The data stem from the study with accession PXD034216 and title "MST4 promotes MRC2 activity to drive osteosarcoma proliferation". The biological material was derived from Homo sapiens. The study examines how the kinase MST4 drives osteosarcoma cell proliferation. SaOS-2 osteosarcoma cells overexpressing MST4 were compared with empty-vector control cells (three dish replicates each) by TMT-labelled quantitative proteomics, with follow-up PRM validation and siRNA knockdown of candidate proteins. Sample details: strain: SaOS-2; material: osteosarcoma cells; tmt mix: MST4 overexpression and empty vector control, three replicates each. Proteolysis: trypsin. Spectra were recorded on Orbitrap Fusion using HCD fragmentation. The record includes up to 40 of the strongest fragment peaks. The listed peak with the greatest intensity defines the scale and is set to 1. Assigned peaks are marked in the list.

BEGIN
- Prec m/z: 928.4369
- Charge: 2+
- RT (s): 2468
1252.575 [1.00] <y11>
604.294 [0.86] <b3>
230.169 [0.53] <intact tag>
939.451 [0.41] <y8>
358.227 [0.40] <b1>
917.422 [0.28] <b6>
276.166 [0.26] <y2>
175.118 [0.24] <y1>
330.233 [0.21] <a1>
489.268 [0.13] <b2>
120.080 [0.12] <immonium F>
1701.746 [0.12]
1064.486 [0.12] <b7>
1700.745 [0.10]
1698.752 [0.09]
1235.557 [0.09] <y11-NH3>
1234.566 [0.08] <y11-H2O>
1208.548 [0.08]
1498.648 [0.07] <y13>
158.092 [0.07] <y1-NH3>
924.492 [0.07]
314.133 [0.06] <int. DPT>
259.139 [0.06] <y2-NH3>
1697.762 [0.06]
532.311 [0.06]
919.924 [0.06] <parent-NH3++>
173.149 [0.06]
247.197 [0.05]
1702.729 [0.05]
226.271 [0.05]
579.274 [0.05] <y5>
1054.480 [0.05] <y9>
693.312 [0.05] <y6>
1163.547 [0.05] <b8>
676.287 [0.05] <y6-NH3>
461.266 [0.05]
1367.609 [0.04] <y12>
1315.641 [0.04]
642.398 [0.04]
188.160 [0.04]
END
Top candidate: (tmt)-QMDPTDFVNSSETR, probability 0.99
Chemical formula: C74[13C]4H123N20[15N]O29S
Monoisotopic mass: 1854.8621 Da
Matched intensity: 85%
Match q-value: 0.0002
Precursor neutral mass: 1854.859 Da